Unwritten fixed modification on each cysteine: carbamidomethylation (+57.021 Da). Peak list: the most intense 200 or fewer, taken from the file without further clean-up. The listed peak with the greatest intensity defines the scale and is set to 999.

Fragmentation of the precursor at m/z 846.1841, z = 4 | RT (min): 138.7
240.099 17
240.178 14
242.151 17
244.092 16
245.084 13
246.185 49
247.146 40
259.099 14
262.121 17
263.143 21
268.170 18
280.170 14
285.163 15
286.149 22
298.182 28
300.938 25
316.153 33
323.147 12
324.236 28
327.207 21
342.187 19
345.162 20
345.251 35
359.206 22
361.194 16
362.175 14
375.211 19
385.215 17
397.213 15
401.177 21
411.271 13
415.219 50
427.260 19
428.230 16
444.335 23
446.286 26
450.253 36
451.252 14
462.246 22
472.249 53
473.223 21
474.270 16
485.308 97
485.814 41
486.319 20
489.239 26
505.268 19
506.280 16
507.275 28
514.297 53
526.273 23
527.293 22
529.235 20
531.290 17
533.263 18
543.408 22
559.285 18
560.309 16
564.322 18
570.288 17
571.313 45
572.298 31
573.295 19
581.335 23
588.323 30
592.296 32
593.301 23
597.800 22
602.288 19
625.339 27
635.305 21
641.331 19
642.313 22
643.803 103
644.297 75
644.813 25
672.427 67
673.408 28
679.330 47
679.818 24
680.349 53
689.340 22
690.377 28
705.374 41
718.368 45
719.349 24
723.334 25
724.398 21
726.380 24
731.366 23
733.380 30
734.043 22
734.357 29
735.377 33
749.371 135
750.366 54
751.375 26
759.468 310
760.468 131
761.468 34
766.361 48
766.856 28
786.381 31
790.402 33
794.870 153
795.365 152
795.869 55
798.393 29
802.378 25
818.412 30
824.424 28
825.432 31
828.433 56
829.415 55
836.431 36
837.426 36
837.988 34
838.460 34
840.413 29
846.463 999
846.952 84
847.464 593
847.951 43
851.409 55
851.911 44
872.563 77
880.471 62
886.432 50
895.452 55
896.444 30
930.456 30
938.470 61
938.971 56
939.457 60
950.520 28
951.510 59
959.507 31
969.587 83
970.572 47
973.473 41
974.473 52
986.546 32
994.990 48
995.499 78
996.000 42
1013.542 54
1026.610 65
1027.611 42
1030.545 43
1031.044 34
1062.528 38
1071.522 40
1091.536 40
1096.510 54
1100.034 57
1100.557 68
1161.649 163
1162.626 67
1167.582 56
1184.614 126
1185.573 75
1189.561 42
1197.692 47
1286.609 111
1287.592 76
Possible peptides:
  FVGGLNFNTDEQALEDHFSSFGPISEVVVVK (confidence 90%)
Modifications: none
Molecular formula: C154H229N37O49
Theoretical neutral mass: 3380.6565 Da
From protein: RNA-binding protein 3 (RBM3, P98179)
Species: Homo sapiens
Termini: one end was not made by the enzyme
Interpreted peaks: y2 = 246.19 | y3 = 345.25 | y6 = 672.43 | y7 = 759.47 | y8 = 872.56 | y9 = 969.59 | y9 2+ = 485.31 | y10 = 1026.61 | y17 2+ = 938.47 | y19 2+ = 1030.55 | b2 = 247.15 | b4 = 361.19 | b5 = 474.27 | b6 = 588.32 | b7 = 735.38 | b7-NH3 = 718.37 | y9 2+ iso1 = 485.81 | y9 2+ iso2 = 486.32 | y7 iso1 = 760.47 | y7 iso2 = 761.47 | y17 2+ iso1 = 938.97 | y10 iso1 = 1027.61 | y19 2+ iso1 = 1031.04

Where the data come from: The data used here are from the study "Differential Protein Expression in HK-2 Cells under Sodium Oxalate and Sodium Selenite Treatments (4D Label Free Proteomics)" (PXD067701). Species of origin: Homo sapiens. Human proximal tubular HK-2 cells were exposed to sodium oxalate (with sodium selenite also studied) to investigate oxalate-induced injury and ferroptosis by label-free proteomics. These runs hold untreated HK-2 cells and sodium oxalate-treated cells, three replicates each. Sample details: strain: HK-2; material: cells. Protein cleavage by trypsin. Spectra from Q Exactive, fragmentation method HCD.